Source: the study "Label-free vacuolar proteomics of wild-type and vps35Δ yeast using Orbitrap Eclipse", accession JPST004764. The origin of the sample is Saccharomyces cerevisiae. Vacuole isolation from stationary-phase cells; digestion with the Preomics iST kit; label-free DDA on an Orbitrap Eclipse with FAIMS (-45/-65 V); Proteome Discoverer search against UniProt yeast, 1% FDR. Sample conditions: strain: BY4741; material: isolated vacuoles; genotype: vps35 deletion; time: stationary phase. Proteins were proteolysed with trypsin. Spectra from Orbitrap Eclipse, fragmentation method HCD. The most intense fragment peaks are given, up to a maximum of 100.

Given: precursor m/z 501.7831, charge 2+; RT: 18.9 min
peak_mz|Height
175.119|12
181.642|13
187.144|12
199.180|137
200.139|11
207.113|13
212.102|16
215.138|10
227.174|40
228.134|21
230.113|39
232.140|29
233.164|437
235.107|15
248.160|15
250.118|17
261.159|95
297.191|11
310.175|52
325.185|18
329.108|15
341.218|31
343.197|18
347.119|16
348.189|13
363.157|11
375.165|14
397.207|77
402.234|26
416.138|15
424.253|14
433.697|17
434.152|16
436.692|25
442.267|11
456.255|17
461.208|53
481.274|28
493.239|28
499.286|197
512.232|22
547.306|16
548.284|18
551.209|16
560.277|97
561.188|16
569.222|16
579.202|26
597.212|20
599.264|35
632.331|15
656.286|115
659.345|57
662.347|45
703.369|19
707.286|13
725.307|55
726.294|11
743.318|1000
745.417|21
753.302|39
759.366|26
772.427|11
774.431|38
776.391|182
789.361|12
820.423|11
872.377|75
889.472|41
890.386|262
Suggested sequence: IINYPPGTK (0.99)
Mods: none | Calculated monoisotopic mass: 1001.5546 Da | Error: -2.9 ppm | Bond coverage: 6 of 8 | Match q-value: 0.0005 | Neutral mass: 1001.552 Da
Ions assigned:
* 199.18 = a2+
* 227.17 = b2+
* 248.16 = y2+
* 341.22 = b3+
* 402.23 = y4+
* 481.27 = y5-H2O+
* 499.29 = y5+
* 662.35 = y6+
* 759.37 = y7-NH3+
* 776.39 = y7+
* 889.47 = y8+
Likely co-fragmented peptide: LFSGSDSYK, 2+, precursor 502.24. Ions: b2+ 261.16, y2+ 310.18, b3+ 348.19, y3+ 397.21, y4+ 512.23, y5+ 599.26, y6+ 656.29, y7+ 743.32, y8+ 890.39